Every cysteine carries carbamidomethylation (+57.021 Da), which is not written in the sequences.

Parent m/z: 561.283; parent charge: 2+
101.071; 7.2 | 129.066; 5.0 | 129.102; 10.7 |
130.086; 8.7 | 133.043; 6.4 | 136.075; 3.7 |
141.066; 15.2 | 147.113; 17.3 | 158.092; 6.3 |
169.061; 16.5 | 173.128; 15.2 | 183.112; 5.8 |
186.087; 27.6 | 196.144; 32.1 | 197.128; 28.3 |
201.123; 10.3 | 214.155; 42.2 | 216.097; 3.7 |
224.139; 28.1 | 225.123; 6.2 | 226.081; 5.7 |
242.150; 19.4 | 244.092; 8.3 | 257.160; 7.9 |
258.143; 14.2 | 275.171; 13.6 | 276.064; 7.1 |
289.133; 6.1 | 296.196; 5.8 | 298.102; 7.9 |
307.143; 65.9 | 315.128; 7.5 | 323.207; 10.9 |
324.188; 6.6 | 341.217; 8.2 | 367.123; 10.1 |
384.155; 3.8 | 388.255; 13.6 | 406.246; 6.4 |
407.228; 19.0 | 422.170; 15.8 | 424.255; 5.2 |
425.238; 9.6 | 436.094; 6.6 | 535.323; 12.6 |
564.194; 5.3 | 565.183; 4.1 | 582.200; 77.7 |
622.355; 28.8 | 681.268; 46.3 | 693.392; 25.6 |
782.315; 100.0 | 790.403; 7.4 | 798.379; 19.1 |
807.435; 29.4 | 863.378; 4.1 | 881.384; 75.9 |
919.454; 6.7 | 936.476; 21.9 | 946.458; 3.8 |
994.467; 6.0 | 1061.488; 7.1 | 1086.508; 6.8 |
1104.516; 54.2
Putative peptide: ANENASFLQK
Assignment confidence: very strong
Formula: C48H76N14O17
Bond coverage: 8 of 9
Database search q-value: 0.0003
Ion assignments: [(147.113, "y1"), (275.171, "y2"), (388.255, "y3"), (535.323, "y4"), (622.355, "y5"), (693.392, "y6"), (807.435, "y7"), (936.476, "y8"), (186.087, "b2"), (315.128, "b3"), (129.102, "y1-H2O"), (130.086, "y1-NH3"), (257.160, "y2-H2O"), (258.143, "y2-NH3"), (790.403, "y7-NH3"), (919.454, "y8-NH3"), (169.061, "b2-NH3"), (298.102, "b3-NH3"), (158.092, "a2"), (101.071, "imm Q")]
Probably co-isolated: QLVTVCDCK [z=2] - b2 242.150, y2 307.143, b3 341.217, y3 422.170, y4 582.200, y5 681.268, y6 782.315, y7 881.384, y8 994.467

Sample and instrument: Cleavage enzyme: trypsin. The instrument was Orbitrap Fusion Lumos.